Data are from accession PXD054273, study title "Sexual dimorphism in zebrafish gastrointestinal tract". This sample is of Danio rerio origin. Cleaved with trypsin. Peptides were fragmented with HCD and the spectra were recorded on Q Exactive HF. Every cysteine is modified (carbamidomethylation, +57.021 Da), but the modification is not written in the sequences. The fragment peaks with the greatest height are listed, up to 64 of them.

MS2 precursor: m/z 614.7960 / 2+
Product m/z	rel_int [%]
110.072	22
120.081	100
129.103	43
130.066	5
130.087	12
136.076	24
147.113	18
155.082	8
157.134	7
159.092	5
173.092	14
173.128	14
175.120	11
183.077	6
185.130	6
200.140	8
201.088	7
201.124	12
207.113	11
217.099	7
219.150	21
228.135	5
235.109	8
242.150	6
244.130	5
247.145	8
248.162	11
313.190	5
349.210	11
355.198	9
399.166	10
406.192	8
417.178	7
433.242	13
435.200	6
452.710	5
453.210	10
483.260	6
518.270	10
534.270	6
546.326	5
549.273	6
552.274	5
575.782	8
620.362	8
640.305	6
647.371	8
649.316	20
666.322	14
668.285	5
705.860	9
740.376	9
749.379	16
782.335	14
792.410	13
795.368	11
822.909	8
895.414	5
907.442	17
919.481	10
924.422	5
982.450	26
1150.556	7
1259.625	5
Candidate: VFSINFDGSDK, 99%
Error: +0.2 ppm; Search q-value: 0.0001; Order not shown by the fragments: V1-F2, F6-D7, G8-D10
What each peak is:
ion	m/z
immonium F	120.08
y1-H2O	129.10
y1-NH3	130.09
y1	147.11
a2	219.15
y2-H2O	244.13
b2	247.15
y4	406.19
y6	668.29
y7	782.34
y8	895.41
y9	982.45
Probable second peptide in the scan: HDLSVNEEGSQTISAQK, charge 3, m/z 614.97; its peaks: y4 433.24, b4 453.21, y5 546.33, y6 647.37, b6 666.32, b7 795.37, y9 919.48